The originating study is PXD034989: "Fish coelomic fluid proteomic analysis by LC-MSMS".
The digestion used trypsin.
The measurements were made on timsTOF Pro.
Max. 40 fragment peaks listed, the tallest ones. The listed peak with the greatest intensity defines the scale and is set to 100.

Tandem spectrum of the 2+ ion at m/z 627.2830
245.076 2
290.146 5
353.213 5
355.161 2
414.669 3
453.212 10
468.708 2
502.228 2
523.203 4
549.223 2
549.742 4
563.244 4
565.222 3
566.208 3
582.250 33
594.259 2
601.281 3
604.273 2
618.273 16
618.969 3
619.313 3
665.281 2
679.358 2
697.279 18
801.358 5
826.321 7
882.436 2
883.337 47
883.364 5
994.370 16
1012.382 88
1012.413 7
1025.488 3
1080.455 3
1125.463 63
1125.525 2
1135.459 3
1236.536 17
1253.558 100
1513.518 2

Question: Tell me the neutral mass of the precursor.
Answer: It is 1252.551 Da, since (m/z − 1.00728) × 2 gives that value.

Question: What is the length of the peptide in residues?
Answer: Number of residues: 10.

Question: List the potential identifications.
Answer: KLEGEDEYDR
Confidence: firm, 99%
Other possibilities: none found

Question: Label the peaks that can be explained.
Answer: 245.076: int(ED), 290.146: y2, 353.213: b3-H2O, 453.212: y3, 563.244: y9++, 565.222: y4-NH3, 582.250: y4, 618.273: prec-H2O++, 697.279: y5, 801.358: b7, 826.321: y6, 883.337: y7, 994.370: y8-H2O, 1012.382: y8, 1125.463: y9, 1253.558: prec

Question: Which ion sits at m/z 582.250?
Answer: mz=582.250; ion=y4; description=the last 4 residues (EYDR), charge 1+

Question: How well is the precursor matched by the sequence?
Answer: The error is -4.6 ppm relative to the theoretical m/z of 627.2859.

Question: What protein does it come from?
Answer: Zona pellucida sperm-binding protein 3 (A0A8C1YXV1, Cyprinus carpio), residues 516 to 525; the same sequence is also encoded elsewhere (other genes: 2).

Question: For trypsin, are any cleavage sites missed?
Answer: missed=1; after K1.